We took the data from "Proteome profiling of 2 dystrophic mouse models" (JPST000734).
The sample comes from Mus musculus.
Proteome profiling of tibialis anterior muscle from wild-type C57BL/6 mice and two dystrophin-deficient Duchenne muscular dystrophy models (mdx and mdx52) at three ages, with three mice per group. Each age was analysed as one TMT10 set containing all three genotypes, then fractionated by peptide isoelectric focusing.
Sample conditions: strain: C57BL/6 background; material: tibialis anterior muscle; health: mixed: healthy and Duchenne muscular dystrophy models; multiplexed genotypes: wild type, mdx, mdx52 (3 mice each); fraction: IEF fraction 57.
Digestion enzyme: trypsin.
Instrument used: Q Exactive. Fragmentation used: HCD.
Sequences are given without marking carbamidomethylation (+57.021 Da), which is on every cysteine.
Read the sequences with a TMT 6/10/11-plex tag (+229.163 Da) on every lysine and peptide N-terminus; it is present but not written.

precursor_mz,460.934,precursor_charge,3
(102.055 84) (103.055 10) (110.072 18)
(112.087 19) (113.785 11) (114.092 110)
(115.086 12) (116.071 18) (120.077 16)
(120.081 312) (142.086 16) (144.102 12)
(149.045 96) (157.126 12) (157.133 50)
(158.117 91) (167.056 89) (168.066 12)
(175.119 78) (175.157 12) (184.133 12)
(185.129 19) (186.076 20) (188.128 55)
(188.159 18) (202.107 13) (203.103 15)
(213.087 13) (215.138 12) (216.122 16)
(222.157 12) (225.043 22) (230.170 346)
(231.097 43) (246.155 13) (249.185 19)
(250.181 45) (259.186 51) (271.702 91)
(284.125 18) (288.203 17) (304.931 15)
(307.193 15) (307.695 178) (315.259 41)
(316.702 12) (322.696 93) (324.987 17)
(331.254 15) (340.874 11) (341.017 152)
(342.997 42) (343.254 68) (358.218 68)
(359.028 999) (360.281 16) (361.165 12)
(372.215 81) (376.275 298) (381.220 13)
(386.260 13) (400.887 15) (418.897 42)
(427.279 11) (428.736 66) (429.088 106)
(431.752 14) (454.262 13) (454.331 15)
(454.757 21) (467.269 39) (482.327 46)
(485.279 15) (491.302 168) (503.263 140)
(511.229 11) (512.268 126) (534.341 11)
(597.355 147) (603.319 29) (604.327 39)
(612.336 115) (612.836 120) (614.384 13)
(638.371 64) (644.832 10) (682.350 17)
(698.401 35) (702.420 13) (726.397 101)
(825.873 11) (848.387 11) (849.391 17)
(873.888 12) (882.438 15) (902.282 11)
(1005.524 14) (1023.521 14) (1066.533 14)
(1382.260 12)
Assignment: IRDEFDK [99%]
Intensity explained: 38%
Cleavages seen: 6 of 6
Protein match: E3 ubiquitin-protein ligase TRIM35 (Trim35, Q8C006)
Measured neutral mass: 1379.780 Da
Residues the ladder does not order: none
Peaks accounted for:
whole tag	230.170
imm(F)	120.081
y1	376.275
b3^2+	307.695
y2	491.302
b3-17	597.355
b6^2+	503.263
b4-17	726.397
imm(E)	102.055
b4^2+	372.215
b1	343.254
y3	638.371
b2-17	482.327
b2^2+	250.181
a1	315.259
imm(R-17)	112.087
y5	882.438
b6	1005.524
y2^2+	246.155
b3	614.384